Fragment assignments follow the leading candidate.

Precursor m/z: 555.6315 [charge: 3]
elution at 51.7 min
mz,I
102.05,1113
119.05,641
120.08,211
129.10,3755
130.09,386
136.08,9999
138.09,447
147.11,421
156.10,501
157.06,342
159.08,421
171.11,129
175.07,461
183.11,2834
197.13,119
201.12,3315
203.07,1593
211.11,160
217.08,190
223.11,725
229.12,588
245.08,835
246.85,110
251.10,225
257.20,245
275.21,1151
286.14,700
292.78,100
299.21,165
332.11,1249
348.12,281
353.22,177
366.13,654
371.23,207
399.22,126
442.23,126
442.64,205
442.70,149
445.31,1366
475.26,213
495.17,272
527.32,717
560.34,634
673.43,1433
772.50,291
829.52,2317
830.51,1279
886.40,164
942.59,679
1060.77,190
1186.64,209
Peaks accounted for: y(1) +K = 147.11, y(2) +K = 275.21, y(4) +GI = 445.31, y(5) +D = 560.34, y(6) +L = 673.43, y(7) +V = 772.50, y(8) +G = 829.52, y(9) +I = 942.59, b(2) +EV = 229.12, y(1)-H2O = 129.10, y(1)-NH3 = 130.09, y(2)-H2O = 257.20, y(10)-H2O²⁺ = 527.32, b(2)-H2O = 211.11, a(1) = 102.05, a(2) = 201.12, int. IG = 171.11, int. SD-CO = 175.07, int. SD = 203.07, int. DE-CO = 217.08, int. YS-CO = 223.11, int. DE = 245.08, int. YS = 251.10, int. LDG = 286.14, int. GIK = 299.21, int. SDE = 332.11, int. YSD-H2O = 348.12, int. YSD = 366.13, int. EIGV = 399.22, int. YSDE = 495.17, imm(Y) = 136.08
Suggested sequence: EVYSDEIGVLDGIKK
P(correct): 99%
PTMs: none
Calculated mass: 1663.8669 Da
Precursor error: +3.5 ppm
Share of listed intensity explained: 81%
Protein: Glutaconyl-CoA decarboxylase subunit alpha (HMPREF9195_01433, A0AA87TER5)
Observed mass: 1663.873 Da
Residues whose order the peaks leave open: E1-V2, Y3-E6, G12-I13

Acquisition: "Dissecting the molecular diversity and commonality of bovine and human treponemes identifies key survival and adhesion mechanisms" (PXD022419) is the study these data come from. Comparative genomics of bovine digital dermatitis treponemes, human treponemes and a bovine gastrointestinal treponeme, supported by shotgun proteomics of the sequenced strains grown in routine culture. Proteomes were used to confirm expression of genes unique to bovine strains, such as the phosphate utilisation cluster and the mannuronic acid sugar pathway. Conditions of this sample: material: cell pellet. The digesting enzyme was trypsin. The experiment used Q Exactive as its mass spectrometer.